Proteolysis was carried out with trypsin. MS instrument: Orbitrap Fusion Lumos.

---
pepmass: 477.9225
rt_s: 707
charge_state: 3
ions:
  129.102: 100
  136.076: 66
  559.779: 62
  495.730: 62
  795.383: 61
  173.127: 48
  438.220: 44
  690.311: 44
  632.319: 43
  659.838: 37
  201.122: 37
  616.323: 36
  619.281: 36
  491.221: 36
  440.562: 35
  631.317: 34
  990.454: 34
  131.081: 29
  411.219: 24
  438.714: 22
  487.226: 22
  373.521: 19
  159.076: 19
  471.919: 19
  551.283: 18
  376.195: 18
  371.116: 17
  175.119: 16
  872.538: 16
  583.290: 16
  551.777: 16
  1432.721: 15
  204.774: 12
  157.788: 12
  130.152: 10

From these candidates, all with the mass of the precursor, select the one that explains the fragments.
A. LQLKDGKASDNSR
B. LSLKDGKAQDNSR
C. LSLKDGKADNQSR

Candidate B: LSLKDGKAQDNSR. Counting the matched b and y ions gives 4 for A, 12 for B and 10 for C.

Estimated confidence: 0.99
Peak annotations: 559.779 is y10^2 | 495.730 is y9^2 | 173.127 is a2 | 438.220 is y8^2 | 690.311 is y6 | 659.838 is y12^2 | 201.122 is b2 | 616.323 is y11^2 | 619.281 is y5 | 491.221 is y4 | 990.454 is y9 | 411.219 is y11^3 | 487.226 is y9-NH3^2 | 373.521 is y10^3 | 471.919 is prec-H2O^3 | 376.195 is y3 | 175.119 is y1